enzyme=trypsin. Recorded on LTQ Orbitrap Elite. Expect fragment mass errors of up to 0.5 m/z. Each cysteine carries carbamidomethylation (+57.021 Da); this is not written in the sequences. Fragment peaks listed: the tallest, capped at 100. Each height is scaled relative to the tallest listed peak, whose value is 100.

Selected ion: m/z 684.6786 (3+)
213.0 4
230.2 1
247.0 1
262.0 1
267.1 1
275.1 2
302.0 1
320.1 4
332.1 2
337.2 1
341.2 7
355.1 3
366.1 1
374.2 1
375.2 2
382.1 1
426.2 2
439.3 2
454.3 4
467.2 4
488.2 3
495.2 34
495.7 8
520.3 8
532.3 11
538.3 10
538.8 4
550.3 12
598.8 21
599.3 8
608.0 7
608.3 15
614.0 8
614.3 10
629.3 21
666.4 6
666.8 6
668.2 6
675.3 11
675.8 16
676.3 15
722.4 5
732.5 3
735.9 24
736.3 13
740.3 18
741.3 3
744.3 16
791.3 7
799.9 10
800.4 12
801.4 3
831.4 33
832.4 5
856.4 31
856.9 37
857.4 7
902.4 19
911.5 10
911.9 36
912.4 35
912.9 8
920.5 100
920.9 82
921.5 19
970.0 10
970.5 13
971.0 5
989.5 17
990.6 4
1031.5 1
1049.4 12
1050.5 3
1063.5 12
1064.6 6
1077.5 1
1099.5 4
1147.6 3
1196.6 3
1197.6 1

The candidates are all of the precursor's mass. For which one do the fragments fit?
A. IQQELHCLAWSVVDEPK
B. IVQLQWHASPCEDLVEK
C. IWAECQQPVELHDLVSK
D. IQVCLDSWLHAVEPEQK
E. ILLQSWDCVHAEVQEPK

Option B, IVQLQWHASPCEDLVEK.

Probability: 99%
Identified fragments: y15^2+ = 920.5 | y14^2+ = 856.9 | y8^2+ = 495.2 | y12^2+ = 735.9 | y8 = 989.5 | y16^2+ = 970.5 | y13^2+ = 800.4 | b9 = 1063.5 | b9^2+ = 532.3 | y15^3+ = 614.3 | y15-H2O^2+ = 911.5 | b3 = 341.2 | b9 isotope = 1064.6 | y9^2+ = 538.8 | y8 isotope = 990.6 | b4 = 454.3 | b2 = 213.0 | y4 = 488.2 | y6 = 732.5 | y10 = 1147.6 | y3 = 375.2